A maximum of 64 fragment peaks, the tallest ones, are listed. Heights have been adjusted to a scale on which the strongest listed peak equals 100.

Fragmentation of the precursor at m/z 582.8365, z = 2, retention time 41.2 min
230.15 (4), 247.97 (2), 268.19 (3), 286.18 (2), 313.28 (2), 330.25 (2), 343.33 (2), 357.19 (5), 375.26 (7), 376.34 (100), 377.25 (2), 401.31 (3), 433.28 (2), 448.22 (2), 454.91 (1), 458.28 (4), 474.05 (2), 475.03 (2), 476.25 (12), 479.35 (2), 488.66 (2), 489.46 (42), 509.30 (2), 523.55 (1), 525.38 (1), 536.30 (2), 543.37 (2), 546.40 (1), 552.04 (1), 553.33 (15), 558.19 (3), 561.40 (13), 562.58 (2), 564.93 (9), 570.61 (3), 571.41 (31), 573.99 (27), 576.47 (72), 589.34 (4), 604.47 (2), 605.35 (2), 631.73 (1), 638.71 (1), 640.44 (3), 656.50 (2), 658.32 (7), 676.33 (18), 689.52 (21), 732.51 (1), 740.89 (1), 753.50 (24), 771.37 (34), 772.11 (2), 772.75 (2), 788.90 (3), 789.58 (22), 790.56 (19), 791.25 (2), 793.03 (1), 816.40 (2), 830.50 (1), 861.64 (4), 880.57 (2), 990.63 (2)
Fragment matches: y1 +K(tmt) 376.34, y2 +L 489.46, y3 +S 576.47, y4 +L 689.52, y5 +T 790.56, y6 +A 861.64, b4 375.26, b5 +T 476.25, b6 +L 589.34, b7 +S 676.33, b8 +L 789.58, b3-H2O 286.18, b4-H2O 357.19, b5-H2O 458.28, b6-H2O 571.41, b7-H2O 658.32, b8-H2O 771.37, a6 561.40, precursor-H2O^2 573.99, y1+i 377.25
Suggested sequence: DTSATLSLK(tmt)
Estimated probability: 0.99
Alternatives: none in contention
Modifications: a TMT 6/10/11-plex tag on K9 | Mass error: -1.4 ppm | Explained intensity: 78% | Source protein: Nascent polypeptide-associated complex subunit alpha, muscle-specific form (Naca, P70670) | Position in protein: 834-842 | Protein's organism: Mus musculus | Order taken from the database: D1-S3

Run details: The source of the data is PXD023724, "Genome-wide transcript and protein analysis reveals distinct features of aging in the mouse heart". The sample material stems from Mus musculus. enzyme=trypsin. The fragmentation method was CID, and the measurements were made on Orbitrap Fusion. Fragments were measured at unit resolution, so match them within 0.5 m/z.